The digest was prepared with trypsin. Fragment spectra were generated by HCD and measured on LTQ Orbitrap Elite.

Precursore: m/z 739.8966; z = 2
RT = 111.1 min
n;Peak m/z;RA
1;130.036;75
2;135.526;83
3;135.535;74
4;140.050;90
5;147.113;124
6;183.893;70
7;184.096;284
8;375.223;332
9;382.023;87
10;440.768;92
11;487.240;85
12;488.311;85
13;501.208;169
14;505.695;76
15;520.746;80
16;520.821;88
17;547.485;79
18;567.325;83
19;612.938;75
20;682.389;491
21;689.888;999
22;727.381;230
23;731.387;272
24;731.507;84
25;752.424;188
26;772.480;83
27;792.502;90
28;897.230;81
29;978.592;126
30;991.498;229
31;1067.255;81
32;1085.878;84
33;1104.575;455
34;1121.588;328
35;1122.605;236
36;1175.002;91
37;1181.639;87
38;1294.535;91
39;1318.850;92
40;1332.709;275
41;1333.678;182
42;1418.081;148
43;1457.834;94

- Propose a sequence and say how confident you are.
  DRNDLITYLK[Succinyl]K
Probability: 95%

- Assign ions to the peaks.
  y1: 147.113
y2: 375.223
y3: 488.311
y5: 752.424
y7: 978.592
y10^2: 682.389
b4: 501.208
b6: 727.381
b8: 991.498
b9: 1104.575
b8-H2O^2: 487.240
prec-NH3^2: 731.387

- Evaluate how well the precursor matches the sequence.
  The expected m/z is 739.8961, making the error +0.7 ppm.